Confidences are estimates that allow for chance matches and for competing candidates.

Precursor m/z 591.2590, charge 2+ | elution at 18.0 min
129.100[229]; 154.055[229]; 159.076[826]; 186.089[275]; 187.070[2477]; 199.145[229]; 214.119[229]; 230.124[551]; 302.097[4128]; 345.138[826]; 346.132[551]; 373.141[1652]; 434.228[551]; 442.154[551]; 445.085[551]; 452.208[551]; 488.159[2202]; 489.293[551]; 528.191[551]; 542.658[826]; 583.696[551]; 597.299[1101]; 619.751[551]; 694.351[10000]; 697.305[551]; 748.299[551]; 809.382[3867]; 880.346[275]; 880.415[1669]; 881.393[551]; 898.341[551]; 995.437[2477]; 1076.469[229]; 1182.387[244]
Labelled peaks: 434.228 (y4), 597.299 (y5 +Y), 694.351 (y6 +P), 809.382 (y7 +D), 880.415 (y8 +A), 995.437 (y9 +D), 187.070 (b2 +DA), 302.097 (b3 +D), 373.141 (b4 +A), 488.159 (b5 +D), 159.076 (a2), 345.138 (a4)
Likeliest peptide: DADADPYSATR [confident]
Formula: C48H72N14O21 | Calculated mass: 1180.4996 Da | Precursor error: +3.2 ppm | Intensity explained: 76% | Cleavages seen: 6 of 10 | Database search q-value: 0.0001 | Residues the ladder does not order: D1-A2, S8-R11

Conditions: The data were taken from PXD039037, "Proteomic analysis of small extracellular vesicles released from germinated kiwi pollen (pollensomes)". Sample species: Actinidia chinensis. enzyme=trypsin. These spectra were measured on TripleTOF 6600.